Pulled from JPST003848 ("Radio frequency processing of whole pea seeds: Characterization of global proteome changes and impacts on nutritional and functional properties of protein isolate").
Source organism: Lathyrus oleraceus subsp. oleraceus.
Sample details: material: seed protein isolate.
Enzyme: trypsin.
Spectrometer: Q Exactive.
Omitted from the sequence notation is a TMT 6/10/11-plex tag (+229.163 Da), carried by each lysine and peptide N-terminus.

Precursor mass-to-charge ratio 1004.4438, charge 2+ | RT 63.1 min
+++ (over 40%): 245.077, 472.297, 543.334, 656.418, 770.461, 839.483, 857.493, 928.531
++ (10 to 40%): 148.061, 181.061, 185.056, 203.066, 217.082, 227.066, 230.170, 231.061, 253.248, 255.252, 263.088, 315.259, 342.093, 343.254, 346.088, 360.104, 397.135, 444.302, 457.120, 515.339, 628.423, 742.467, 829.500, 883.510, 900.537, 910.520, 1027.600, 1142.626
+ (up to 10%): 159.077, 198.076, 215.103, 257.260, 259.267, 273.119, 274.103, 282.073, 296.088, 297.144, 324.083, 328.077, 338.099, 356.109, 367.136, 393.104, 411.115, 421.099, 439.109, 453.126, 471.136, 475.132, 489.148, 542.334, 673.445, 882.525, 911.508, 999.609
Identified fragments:
y1 +E: 148.061
y2 +D: 263.088
b1 +L: 343.254
b2 +E: 472.297
b3 +A: 543.334
b4 +L: 656.418
b5 +N: 770.461
b6 +S: 857.493
b7 +A: 928.531
b8 +V: 1027.600
b9 +D: 1142.626
y2-18: 245.077
y3-18: 360.104
y4-18: 475.132
b6-18: 839.483
b7-18: 910.520
b7-17: 911.508
a1: 315.259
a2: 444.302
a3: 515.339
a4: 628.423
a5: 742.467
a6: 829.500
a7: 900.537
a8: 999.609
int SA: 159.077
int DD-28: 203.066
int VD: 215.103
int DD: 231.061
int NSA: 273.119
int DDD: 346.088
int DEDE: 489.148
whole tag: 230.170
Candidate: LEALNSAVDEDEDDDE
How sure: confident
Mods: only the fixed ones | Elemental formula: C78[13C]4H127N18[15N]O39 | Theoretical neutral mass: 2006.8643 Da | Precursor error: +4.3 ppm | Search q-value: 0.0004 | Neutral mass: 2006.873 Da | Order taken from the database: E10-D14